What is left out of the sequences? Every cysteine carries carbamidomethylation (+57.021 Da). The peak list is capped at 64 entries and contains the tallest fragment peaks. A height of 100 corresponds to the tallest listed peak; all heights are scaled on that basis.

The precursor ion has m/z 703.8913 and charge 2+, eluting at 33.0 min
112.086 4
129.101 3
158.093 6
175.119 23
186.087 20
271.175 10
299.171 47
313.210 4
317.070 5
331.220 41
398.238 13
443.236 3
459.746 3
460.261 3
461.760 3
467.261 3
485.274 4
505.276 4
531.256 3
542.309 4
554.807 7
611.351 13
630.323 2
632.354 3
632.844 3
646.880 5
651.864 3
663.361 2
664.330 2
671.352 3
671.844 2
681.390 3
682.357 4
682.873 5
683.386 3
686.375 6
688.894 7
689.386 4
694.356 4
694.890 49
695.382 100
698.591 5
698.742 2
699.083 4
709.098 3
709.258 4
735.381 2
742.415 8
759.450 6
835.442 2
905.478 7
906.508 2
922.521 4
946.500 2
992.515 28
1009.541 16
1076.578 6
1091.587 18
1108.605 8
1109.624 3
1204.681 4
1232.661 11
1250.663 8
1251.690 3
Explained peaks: y1+ +R (175.119), y2+ +R (331.220), y3+ +E (460.261), y6+ +SLV (759.450), y7+ +Y (922.521), y7++ (461.760), y8+ +S (1009.541), y8++ (505.276), y9+ +V (1108.605), y9++ (554.807), y10++ +L (611.351), y11++ +A (646.880), b2+ +NA (186.087), b3+ +L (299.171), b4+ +V (398.238), b5+ +S (485.274), b7+ +YS (735.381), b10+ +LVE (1076.578), b11+ +R (1232.661), y2-H2O+ (313.210), y3-NH3+ (443.236), y4-NH3+ (542.309), y6-NH3+ (742.415), y7-NH3+ (905.478), y8-NH3+ (992.515), y9-NH3+ (1091.587), y10-NH3+ (1204.681), b5-H2O+ (467.261), b6-H2O+ (630.323), a2+ (158.093), a3+ (271.175), prec-H2O++ (694.890), prec-NH3++ (695.382), imm R-NH3 (112.086)
Plausible peptides: {"NALVSYSLVERR": 0.99}
Theoretical neutral mass: 1405.7678 Da | Explained intensity: 81% | Cleavages seen: 10 of 11 | Observed mass: 1405.768 Da

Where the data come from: Recorded for this sample: run type: standard. Ion dissociation was performed by HCD. Origin: chemical peptide synthesis.